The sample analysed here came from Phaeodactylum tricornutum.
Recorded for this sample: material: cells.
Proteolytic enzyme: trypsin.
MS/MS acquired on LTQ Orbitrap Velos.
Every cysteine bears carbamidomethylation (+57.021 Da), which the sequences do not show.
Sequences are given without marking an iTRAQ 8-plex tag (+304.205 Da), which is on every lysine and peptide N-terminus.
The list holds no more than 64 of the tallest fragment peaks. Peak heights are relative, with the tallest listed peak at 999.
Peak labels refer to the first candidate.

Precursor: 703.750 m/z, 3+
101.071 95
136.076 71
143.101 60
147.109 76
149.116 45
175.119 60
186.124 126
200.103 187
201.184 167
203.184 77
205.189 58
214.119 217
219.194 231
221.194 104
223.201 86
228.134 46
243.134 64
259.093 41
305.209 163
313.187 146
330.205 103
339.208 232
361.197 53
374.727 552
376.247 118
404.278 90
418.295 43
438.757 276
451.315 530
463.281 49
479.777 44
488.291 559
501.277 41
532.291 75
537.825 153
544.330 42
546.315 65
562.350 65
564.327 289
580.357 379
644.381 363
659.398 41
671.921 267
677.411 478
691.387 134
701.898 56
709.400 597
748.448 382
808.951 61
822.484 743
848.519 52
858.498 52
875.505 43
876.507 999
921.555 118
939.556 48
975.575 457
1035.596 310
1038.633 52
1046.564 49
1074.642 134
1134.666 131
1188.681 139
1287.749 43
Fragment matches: 876.507 [b6], 822.484 [y4], 709.400 [y3], 451.315 [y1], 677.411 [b4], 975.575 [b7], 748.448 [b5], 580.357 [y2], 1035.596 [y6], 564.327 [b3], 214.119 [internal VN], 200.103 [internal AQ], 305.209 [tag ion], 313.187 [internal IAQ], 1188.681 [b9], 1074.642 [b8], 691.387 [y3-H2O], 1134.666 [y7], 186.124 [internal VN-CO], 376.247 [b1], 921.555 [y5], 101.071 [immonium Q], 546.315 [b3-H2O], 562.350 [y2-H2O], 243.134 [internal LE], 858.498 [b6-H2O], 463.281 [b2], 228.134 [internal QV], 1287.749 [b10], 259.093 [internal EE], 659.398 [b4-H2O]
Sequences that fit:
1. ASTIAQVVNVLEEK [0.99]
Molecular formula: C79[13C]14H161N23[15N]2O29; Theoretical neutral mass: 2108.2302 Da; Matched intensity: 63%; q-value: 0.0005; Protein: ATP synthase subunit alpha, chloroplastic (atpA, A0T0F1); Residues: 203-216; Taxon: Phaeodactylum tricornutum; Neutral mass: 2108.228 Da; Residues whose order the peaks leave open: none